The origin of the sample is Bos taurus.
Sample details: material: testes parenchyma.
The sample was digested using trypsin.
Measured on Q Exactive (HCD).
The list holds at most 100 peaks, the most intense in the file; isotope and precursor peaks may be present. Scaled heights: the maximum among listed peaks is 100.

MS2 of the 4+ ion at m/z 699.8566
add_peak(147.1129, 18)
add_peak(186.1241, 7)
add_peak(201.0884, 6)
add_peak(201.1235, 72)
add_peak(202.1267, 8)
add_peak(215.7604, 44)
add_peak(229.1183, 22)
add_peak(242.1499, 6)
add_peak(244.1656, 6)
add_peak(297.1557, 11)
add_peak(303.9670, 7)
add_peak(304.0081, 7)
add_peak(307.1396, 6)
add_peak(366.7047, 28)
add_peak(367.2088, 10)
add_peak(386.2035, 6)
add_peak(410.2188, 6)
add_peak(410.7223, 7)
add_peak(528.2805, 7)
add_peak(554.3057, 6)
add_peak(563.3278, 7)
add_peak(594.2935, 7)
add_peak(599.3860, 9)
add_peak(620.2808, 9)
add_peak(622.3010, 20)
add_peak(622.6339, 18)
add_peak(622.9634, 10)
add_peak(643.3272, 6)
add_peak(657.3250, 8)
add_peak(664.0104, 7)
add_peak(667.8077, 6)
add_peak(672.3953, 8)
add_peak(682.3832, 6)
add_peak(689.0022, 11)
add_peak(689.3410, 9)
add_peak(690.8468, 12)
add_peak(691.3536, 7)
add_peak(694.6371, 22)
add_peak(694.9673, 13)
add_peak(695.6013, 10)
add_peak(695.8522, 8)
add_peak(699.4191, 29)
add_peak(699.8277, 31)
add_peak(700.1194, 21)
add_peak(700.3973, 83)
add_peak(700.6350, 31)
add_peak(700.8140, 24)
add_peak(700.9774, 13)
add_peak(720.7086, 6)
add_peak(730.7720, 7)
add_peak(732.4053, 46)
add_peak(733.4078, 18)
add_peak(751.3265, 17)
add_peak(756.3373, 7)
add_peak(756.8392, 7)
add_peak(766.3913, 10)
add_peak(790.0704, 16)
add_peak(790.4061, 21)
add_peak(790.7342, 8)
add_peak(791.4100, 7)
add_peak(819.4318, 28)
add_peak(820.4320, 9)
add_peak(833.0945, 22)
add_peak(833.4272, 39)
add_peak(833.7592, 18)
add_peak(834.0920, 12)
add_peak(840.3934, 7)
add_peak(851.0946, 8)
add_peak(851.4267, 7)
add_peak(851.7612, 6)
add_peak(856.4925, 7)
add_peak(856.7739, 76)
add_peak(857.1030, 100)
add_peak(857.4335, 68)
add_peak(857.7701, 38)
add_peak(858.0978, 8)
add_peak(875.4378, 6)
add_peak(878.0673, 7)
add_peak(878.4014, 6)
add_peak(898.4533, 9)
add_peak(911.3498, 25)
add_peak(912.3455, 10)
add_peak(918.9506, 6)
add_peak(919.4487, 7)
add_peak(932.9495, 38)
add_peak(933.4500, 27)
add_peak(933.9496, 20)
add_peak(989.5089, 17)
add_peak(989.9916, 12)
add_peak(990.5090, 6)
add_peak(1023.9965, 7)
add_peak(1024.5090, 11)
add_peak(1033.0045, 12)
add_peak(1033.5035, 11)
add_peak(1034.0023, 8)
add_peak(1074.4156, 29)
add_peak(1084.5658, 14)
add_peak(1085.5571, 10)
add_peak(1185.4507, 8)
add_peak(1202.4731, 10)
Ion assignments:
y1 +K: 147.1129
y7: 732.4053
y7++: 366.7047
y8 +S: 819.4318
y8++: 410.2188
y20+++: 720.7086
y21+++ +H: 766.3913
y22+++ +A: 790.0704
y23+++ +E: 833.0945
y24+++ +A: 856.7739
b2 +DL: 229.1183
b15++: 840.3934
b17++ +QG: 932.9495
b17+++: 622.3010
b18++ +L: 989.5089
b19++ +S: 1033.0045
b19+++: 689.0022
y12-NH3++: 594.2935
b19-H2O++: 1023.9965
b19-NH3++: 1024.5090
a2: 201.1235
precursor-NH3++++: 695.6013
int(AE): 201.0884
int(PAQ): 297.1557
int(SQGL): 386.2035
a2 isotope: 202.1267
y7++ isotope: 367.2088
b17+++ isotope: 622.6339
b17+++ 2nd isotope: 622.9634
b19+++ isotope: 689.3410
precursor-NH3++++ isotope: 695.8522
y7 isotope: 733.4078
y22+++ isotope: 790.4061
y22+++ 2nd isotope: 790.7342
y8 isotope: 820.4320
y23+++ isotope: 833.4272
y23+++ 2nd isotope: 833.7592
y23+++ 3rd isotope: 834.0920
y24+++ isotope: 857.1030
y24+++ 2nd isotope: 857.4335
y24+++ 3rd isotope: 857.7701
b17++ isotope: 933.4500
b17++ 2nd isotope: 933.9496
b19++ isotope: 1033.5035
b19++ 2nd isotope: 1034.0023
Rank 1: DLAEAHREALSRDQSQGLSPAQAFAK
Match probability: 0.99
Chemical formula: C118H190N38O41; Calculated monoisotopic mass: 2795.3951 Da; Error: +0.8 ppm; Measured neutral mass: 2795.397 Da